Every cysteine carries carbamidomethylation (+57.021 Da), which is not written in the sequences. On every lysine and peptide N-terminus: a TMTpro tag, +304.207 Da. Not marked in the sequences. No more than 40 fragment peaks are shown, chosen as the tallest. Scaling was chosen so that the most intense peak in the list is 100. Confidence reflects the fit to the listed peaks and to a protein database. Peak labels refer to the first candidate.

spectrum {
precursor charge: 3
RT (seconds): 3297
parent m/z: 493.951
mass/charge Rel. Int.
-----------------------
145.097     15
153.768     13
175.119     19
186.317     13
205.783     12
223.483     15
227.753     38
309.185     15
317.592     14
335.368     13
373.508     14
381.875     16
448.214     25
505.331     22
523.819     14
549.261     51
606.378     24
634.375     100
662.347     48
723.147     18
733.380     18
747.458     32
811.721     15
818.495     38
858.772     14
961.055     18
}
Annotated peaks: y1 +R 175.119, y4 +ASD 448.214, y5 +T 549.261, y6 +L 662.347, y7 +A 733.380, b2 +VT 505.331, b3 +E 634.375, b4 +L 747.458, b5 +A 818.495, a3 606.378
Ranking: {"VTELALTASDR": 0.99}
Chemical formula: C57[13C]7H111N15[15N]2O22 | Share of listed intensity explained: 60% | Bond coverage: 7 of 10 | Taxon: Homo sapiens | Precursor neutral mass: 1478.831 Da | Stretches of unproven order: V1-T2, A8-D10

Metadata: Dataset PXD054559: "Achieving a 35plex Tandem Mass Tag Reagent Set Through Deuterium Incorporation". Source species: Homo sapiens. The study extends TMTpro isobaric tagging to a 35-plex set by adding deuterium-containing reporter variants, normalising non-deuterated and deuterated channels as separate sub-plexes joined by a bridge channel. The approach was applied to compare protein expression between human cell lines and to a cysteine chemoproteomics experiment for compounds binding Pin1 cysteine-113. Sample details: material: cells. Protein digestion was performed with trypsin. Fragmentation was done with HCD.